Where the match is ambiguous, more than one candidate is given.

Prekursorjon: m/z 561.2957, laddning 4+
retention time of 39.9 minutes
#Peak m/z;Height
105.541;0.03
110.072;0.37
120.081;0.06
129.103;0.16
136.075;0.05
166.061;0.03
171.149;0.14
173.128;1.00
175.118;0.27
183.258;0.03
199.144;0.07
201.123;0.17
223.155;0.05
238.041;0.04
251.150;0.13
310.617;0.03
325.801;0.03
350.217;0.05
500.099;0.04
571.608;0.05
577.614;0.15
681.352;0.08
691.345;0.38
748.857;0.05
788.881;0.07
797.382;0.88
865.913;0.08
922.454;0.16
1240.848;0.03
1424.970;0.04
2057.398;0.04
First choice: SIVVIHPDTGRELSPEEAHR - high, 90%
Modified residues: none | Elemental formula: C96H156N30O32 | Calculated monoisotopic mass: 2241.1502 Da | Precursor error: +1.6 ppm | Matched intensity: 84% | Cleavages seen: 7 of 19 | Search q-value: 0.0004 | Protein: Periplakin (PPL, O60437) | Residues the ladder does not order: S1-I2, T9-H19
Peak identities: 110.072 is imm H, 171.149 is int VV-CO, 173.128 is a2, 175.118 is y1, 199.144 is int VV, 201.123 is b2, 223.155 is int IH-CO, 251.150 is int IH, 350.217 is int VIH, 577.614 is y15+++, 681.352 is y18+++, 691.345 is y12++, 748.857 is y13++, 797.382 is y14++, 865.913 is y15++, 922.454 is y16++

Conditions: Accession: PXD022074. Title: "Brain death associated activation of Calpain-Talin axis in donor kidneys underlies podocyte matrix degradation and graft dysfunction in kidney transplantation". The sample originates from Homo sapiens. Peptides were generated by digestion with trypsin. Instrument = Q Exactive HF.